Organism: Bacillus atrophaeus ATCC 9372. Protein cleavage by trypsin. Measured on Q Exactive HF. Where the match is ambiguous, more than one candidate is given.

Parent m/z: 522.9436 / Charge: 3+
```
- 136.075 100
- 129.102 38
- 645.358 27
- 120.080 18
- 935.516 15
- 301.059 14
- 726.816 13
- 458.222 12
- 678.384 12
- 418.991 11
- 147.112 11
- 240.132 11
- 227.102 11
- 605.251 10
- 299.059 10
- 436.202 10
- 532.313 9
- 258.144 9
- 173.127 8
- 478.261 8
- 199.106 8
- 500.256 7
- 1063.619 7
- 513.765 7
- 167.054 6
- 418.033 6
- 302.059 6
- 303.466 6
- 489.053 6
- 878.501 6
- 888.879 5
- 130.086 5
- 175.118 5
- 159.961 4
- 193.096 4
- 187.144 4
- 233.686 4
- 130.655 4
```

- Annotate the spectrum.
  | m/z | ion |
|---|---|
| 147.112 | y1 +K |
| 478.261 | y4 +MTV |
| 678.384 | y6 +SL |
| 878.501 | y8 +SL |
| 935.516 | y9 +G |
| 1063.619 | y10 +K |
| 532.313 | y10^2+ |
| 645.358 | y12^2+ +PE |
| 129.102 | y1-18 |
| 130.086 | y1-17 |
| 199.106 | int. PE-28 |
| 227.102 | int. PE |
| 240.132 | int. EK-18 |
| 258.144 | int. EK |
| 136.075 | Y immonium |

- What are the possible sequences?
  GGYPEKGSLSLMTVK
Estimated confidence: 0.99

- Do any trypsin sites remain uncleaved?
  1 skipped, after K6.

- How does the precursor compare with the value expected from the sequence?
  Theory gives m/z 522.9447; the error is then -2.1 ppm.